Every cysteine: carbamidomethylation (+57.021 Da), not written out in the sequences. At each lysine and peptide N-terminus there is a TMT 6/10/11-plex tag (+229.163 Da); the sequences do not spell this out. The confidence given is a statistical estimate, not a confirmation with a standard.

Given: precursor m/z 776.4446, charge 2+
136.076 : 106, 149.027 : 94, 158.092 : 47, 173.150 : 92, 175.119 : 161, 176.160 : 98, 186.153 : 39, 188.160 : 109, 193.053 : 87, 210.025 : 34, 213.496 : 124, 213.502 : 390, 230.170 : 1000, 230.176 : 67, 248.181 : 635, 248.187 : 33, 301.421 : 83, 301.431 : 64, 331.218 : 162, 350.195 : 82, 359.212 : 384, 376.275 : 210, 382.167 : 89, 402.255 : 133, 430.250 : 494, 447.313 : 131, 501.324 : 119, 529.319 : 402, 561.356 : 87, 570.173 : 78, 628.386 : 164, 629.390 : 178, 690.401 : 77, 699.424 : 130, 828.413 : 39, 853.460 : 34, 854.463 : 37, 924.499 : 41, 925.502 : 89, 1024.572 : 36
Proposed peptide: EAVVAYENAK, probability 0.99
Mass error: +2.3 ppm
Bond coverage: 9 of 9
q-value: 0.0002
From protein: WD repeat-containing protein 19 (Wdr19, Q3UGF1)
Location: 913-922
Neutral mass: 1550.875 Da
Residues whose order the peaks leave open: none
Peaks accounted for: 376.275 y1 +K; 447.313 y2 +A; 561.356 y3 +N; 690.401 y4 +E; 853.460 y5 +Y; 924.499 y6 +A; 359.212 b1 +E; 430.250 b2 +A; 529.319 b3 +V; 628.386 b4 +V; 699.424 b5 +A; 331.218 a1; 402.255 a2; 501.324 a3; 136.076 imm. Y; 230.170 tag ion; 854.463 y5 isotope

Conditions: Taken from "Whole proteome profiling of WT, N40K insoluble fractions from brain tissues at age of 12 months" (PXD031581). Sample origin: Mus musculus. The sample: run type: fraction series; material: hippocampus; time: 12 months of age; extract: RIPA-insoluble fraction (8 M urea, 2% SDS); tmt mix: wild type and N40K transgenic; fraction: 35. The proteins underwent trypsin digestion. Precursors were fragmented using HCD; instrument: Q Exactive HF.